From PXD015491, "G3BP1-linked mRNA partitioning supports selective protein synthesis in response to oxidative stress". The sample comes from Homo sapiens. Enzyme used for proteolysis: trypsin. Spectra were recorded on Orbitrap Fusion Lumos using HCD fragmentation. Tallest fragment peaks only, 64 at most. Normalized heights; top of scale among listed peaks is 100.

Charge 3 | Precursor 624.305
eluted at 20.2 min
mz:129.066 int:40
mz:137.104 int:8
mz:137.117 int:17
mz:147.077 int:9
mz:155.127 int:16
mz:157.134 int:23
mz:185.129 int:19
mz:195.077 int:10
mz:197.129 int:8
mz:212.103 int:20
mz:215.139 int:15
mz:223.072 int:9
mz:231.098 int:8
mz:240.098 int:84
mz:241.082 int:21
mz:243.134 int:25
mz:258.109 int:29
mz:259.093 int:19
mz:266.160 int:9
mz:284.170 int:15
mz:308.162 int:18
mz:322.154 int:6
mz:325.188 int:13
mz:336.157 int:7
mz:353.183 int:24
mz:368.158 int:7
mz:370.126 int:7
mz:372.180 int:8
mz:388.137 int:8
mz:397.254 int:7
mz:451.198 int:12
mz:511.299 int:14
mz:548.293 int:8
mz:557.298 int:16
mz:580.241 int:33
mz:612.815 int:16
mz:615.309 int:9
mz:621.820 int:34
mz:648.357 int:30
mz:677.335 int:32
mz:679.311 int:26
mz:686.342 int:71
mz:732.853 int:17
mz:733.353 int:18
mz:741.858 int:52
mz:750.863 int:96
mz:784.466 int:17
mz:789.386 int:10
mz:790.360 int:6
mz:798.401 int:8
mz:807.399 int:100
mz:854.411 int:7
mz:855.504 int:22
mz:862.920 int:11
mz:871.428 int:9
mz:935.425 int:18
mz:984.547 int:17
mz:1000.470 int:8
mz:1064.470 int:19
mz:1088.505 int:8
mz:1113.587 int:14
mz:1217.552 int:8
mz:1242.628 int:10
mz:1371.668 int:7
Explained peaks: 137.12 -> y1-H2O | 155.13 -> y1 | 215.14 -> int. LE-CO | 231.10 -> int. EE-CO | 240.10 -> b2-H2O | 241.08 -> b2-NH3 | 243.13 -> int. LE | 258.11 -> b2 | 259.09 -> int. EE | 266.16 -> y2-H2O | 284.17 -> y2 | 353.18 -> b3-H2O | 370.13 -> int. EEE-H2O | 372.18 -> int. LEE | 388.14 -> int. EEE | 397.25 -> y3 | 511.30 -> y4 | 548.29 -> y9-H2O++ | 557.30 -> y9++ | 612.82 -> y10-H2O++ | 621.82 -> y10++ | 648.36 -> y5 | 677.34 -> y11-H2O++ | 686.34 -> y11++ | 741.86 -> y12-H2O++ | 750.86 -> y12++ | 784.47 -> y6 | 798.40 -> y13-H2O++ | 807.40 -> y13++ | 855.50 -> y7 | 862.92 -> y14-NH3++ | 871.43 -> y14++ | 984.55 -> y8 | 1113.59 -> y9 | 1242.63 -> y10 | 1371.67 -> y11
Proposed peptide: EQLEEEEEAK[Label:13C(6)15N(2)]HNLEK[Label:13C(6)15N(2)] 99%
Modifications: a heavy SILAC label on K10 and a heavy SILAC label on K15 | Elemental formula: C65[13C]12H123N17[15N]4O32 | Share of listed intensity explained: 69% | Bond coverage: 14 of 14 | From protein: Myosin-9 (MYH9, P35579) | Residues the ladder does not order: none